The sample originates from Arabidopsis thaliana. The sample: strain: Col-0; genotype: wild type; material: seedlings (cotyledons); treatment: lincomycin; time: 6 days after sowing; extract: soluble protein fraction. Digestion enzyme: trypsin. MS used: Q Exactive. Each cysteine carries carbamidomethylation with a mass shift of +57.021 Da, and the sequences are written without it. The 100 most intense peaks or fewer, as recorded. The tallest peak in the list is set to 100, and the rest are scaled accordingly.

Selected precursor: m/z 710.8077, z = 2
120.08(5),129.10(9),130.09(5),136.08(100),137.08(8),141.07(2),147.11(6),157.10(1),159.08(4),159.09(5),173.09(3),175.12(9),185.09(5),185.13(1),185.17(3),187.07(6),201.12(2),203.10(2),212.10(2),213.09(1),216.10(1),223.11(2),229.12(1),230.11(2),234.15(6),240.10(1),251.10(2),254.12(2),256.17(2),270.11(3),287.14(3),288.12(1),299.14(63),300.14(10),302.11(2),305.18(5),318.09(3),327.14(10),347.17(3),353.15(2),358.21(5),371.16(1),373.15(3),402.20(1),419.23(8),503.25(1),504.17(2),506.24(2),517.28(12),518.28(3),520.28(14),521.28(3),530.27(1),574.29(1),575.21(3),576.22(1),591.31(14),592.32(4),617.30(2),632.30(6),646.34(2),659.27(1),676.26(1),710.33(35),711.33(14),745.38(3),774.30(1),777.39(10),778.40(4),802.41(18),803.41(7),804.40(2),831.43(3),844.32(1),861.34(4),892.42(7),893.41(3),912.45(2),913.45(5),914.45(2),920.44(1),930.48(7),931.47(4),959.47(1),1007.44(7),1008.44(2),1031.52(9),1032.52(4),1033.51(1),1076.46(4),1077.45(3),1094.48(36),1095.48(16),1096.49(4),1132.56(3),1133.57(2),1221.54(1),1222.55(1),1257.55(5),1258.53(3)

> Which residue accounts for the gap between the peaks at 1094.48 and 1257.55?
The residue mass of tyrosine (Y) is 163.06, which matches the gap of 163.07.

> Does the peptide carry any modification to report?
No.

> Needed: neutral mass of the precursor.
Using (m/z − 1.00728) × 2, the mass is 1419.601 Da.

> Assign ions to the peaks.
147.11: y1 +K, 234.15: y2 +S, 305.18: y3 +A, 419.23: y4 +N, 520.28: y5 +T, 591.31: y6 +A, 777.39: y7 +W, 892.42: y8 +D, 1007.44: y9 +D, 1094.48: y10 +S, 1257.55: y11 +Y, 327.14: b2 +YY, 129.10: y1-H2O, 130.09: y1-NH3, 402.20: y4-NH3, 503.25: y5-NH3, 574.29: y6-NH3, 1076.46: y10-H2O, 1077.45: y10-NH3, 299.14: a2, 141.07: AS-H2O internal, 159.08: AS internal, 173.09: AT internal, 216.10: TN internal, 223.11: YS-CO internal, 251.10: YS internal, 287.14: ATN internal, 302.11: DW internal, 318.09: SDD internal, 373.15: DWA internal, 504.17: SDDW internal, 136.08: Y immonium, 159.09: W immonium, 137.08: Y immonium isotope, 300.14: a2 isotope, 521.28: y5 isotope, 592.32: y6 isotope, 778.40: y7 isotope, 1008.44: y9 isotope, 1095.48: y10 isotope, 1096.49: y10 2nd isotope

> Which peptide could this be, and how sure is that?
YYSDDWATNASK - secure, 99%

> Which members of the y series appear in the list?
y1, y2, y3, y4, y5, y6, y7, y8, y9, y10 and y11.

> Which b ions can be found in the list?
b2.

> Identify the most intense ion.
m/z 136.08 is identified as Y immonium, representing the immonium ion of tyrosine.

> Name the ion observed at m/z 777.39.
m/z 777.39 is due to y7, that is, the last 7 residues (WATNASK), charge 1+.